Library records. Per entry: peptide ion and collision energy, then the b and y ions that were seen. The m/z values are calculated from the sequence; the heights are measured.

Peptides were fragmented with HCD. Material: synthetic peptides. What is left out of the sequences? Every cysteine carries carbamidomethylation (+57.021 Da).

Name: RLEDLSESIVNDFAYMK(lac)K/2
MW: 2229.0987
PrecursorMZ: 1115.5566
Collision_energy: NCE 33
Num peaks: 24
147.113 192 y1
347.229 999 y2
399.235 116 b3
478.269 546 y3
514.262 724 b4
571.806 230 b10^2+
627.346 134 b5
641.333 383 y4
686.341 283 b12^2+
712.370 183 y5
795.394 98 b14^2+
843.421 338 b7
859.438 157 y6
930.453 257 b8
974.465 129 y7
1043.537 447 b9
1088.508 114 y8
1142.605 400 b10
1256.648 186 b11
1371.675 951 b12
1518.743 174 b13
1589.781 619 b14
1752.844 208 b15
1883.884 210 b16

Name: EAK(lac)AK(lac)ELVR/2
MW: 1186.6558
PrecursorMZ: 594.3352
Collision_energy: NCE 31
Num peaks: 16
175.119 390 y1
201.087 167 b2
274.187 177 y2
358.719 41 y5^2+
387.271 183 y3
394.237 2 y6^2+
401.203 288 b3
494.295 271 y7^2+
516.314 352 y4
529.814 11 y8^2+
672.356 19 b5
716.430 609 y5
787.467 999 y6
914.483 11 b7
987.583 183 y7
1058.620 14 y8

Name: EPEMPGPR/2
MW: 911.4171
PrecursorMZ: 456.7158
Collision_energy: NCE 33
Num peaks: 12
175.119 87 y1
213.627 71 y4^2+
227.103 42 b2
272.172 33 y2
279.147 5 y5^2+
329.193 89 y3
356.145 6 b3
392.195 30 y7^2+
426.246 999 y4
557.286 104 y5
686.329 118 y6
783.382 9 y7

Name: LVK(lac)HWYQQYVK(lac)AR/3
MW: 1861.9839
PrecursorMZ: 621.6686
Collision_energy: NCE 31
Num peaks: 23
175.119 999 y1
213.160 321 b2
246.156 233 y2
273.174 23 y4^2+
368.711 25 b5^2+
413.276 25 b3
446.272 389 y3
450.242 15 b6^2+
514.272 175 b7^2+
545.341 819 y4
550.335 196 b4
659.833 32 b9^2+
708.404 817 y5
725.865 49 y10^2+
736.414 183 b5
825.923 293 y11^2+
836.462 390 y6
875.457 170 y12^2+
899.477 216 b6
964.521 170 y7
1027.536 366 b7
1155.595 78 b8
1313.664 20 y9

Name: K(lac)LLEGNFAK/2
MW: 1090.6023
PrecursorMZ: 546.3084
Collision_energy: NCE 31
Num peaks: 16
147.113 229 y1
218.150 81 y2
240.134 5 y4^2+
314.207 241 b2
365.218 80 y3
389.708 21 y7^2+
427.292 86 b3
479.261 26 y4
536.283 258 y5
556.334 30 b4
665.325 276 y6
727.398 13 b6
778.409 999 y7
874.467 20 b7
891.493 269 y8
945.504 4 b8

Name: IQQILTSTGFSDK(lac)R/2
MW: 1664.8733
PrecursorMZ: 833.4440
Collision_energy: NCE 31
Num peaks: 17
175.119 296 y1
242.150 999 b2
370.208 985 b3
375.235 637 y2
441.719 4 y7^2+
483.293 247 b4
490.262 37 y3
577.294 138 y4
596.377 82 b5
697.424 25 b6
781.384 299 y6
882.432 330 y7
969.464 460 y8
1070.511 790 y9
1183.595 720 y10
1296.679 287 y11
1424.738 244 y12

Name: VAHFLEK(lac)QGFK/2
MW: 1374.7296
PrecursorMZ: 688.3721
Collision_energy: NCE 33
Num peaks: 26
147.113 159 y1
171.113 40 b2
294.181 88 y2
308.172 733 b3
351.203 182 y3
449.245 15 b7^2+
455.240 138 b4
461.256 48 y7^2+
479.261 142 y4
513.274 14 b8^2+
534.790 9 y8^2+
541.785 13 b9^2+
568.324 90 b5
603.319 805 y9^2+
638.838 132 y10^2+
679.377 263 y5
697.367 91 b6
808.420 304 y6
897.483 59 b7
921.504 782 y7
1025.542 25 b8
1068.572 999 y8
1082.563 49 b9
1205.631 123 y9
1229.631 20 b10
1276.668 23 y10

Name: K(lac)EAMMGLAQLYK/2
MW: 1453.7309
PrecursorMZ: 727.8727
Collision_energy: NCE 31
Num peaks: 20
147.113 287 y1
310.176 199 y2
330.166 741 b2
368.224 9 y6^2+
401.203 999 b3
423.260 188 y3
532.244 179 b4
551.319 104 y4
622.356 272 y5
627.815 11 y11^2+
663.284 68 b5
720.305 86 b6
735.440 40 y6
792.461 455 y7
833.390 55 b7
923.502 475 y8
1032.485 48 b9
1054.542 270 y9
1125.579 768 y10
1254.622 151 y11

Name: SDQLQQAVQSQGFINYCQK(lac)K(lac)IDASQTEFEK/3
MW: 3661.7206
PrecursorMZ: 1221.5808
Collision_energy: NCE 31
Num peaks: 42
147.113 162 y1
203.066 58 b2
276.155 139 y2
331.125 356 b3
423.224 211 y3
444.209 267 b4
470.225 43 y8^2+
552.266 210 y4
572.267 212 b5
584.280 3 y10^2+
653.314 313 y5
700.326 219 b6
771.363 322 b7
781.373 156 y6
784.396 49 y12^2+
848.425 99 y13^2+
868.405 490 y7
870.432 424 b8
939.442 311 y8
998.490 200 b9
1054.469 999 y9
1066.994 24 y16^2+
1085.522 62 b10
1148.537 62 b19^2+
1167.553 565 y10
1197.070 228 y18^2+
1213.581 6 b11
1225.581 17 y19^2+
1270.602 86 b12
1305.137 24 b21^2+
1333.126 3 y21^2+
1367.669 276 y11
1398.169 112 b23^2+
1417.671 12 b13
1482.208 10 y24^2+
1530.755 11 b14
1556.238 5 b26^2+
1567.785 157 y12
1694.294 17 b28^2+
1695.844 21 y13
1788.352 8 y29^2+
1855.874 15 y14